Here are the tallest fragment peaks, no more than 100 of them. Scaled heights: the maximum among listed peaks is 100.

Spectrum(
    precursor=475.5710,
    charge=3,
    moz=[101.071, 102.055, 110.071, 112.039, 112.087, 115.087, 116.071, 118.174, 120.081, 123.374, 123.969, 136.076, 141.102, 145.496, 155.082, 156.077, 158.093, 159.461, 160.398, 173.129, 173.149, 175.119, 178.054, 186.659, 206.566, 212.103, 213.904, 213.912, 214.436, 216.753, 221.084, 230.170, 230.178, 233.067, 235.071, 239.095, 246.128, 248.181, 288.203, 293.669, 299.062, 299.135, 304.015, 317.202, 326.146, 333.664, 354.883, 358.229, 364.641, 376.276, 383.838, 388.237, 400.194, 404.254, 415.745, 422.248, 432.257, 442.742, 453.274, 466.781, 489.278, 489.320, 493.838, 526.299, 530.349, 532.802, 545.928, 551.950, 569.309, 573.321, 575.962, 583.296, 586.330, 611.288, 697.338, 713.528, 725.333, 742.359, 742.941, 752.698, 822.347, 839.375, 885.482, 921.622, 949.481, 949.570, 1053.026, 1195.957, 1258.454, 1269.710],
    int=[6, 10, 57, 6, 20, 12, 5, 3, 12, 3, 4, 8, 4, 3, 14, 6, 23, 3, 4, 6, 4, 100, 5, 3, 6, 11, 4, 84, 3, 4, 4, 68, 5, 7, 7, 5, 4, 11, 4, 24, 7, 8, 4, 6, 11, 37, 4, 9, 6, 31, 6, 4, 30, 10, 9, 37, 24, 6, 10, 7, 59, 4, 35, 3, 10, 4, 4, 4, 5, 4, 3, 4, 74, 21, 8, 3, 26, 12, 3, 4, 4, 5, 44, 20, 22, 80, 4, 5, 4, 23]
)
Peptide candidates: {"(ac)-SNRPNNNPGGSLR": "confident, 99%"}
PTMs: acetylation on the N-terminus
Elemental formula: C56H93N23O21
Theoretical neutral mass: 1423.6916 Da
Precursor mass error: -0.3 ppm
Matched intensity: 35%
Backbone bonds with an ion: 8 of 12
Source protein: E3 ubiquitin-protein ligase TRIP12 (TRIP12, Q14669)
Taxon: Homo sapiens
Neutral mass: 1423.691 Da
Stretches of unproven order: S1-R3, P4-N5, G10-S11
Peak identities: 102.055 = a(1), 112.087 = imm. R-17, 158.093 = y(1)-17, 175.119 = y(1), 212.103 = PGG internal, 288.203 = y(2), 293.669 = y(6)(2+), 299.135 = PGGS internal, 326.146 = PNN internal, 400.194 = b(3), 432.257 = y(4), 489.278 = y(5), 569.309 = y(6)-17, 583.296 = a(5), 586.330 = y(6), 611.288 = b(5), 697.338 = a(6), 725.333 = b(6), 822.347 = b(7)-17, 839.375 = b(7)

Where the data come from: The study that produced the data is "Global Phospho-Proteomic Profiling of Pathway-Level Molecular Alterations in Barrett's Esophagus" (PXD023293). Sample source (organism): Homo sapiens. Conditions of this sample: material: esophageal biopsy; multiplexed: Barrett's esophagus, paired adjacent normal and non-Barrett's control biopsies. The digest was prepared with trypsin. Instrument | Q Exactive HF-X. Charge deconvolution was applied to those fragments whose charge was readable.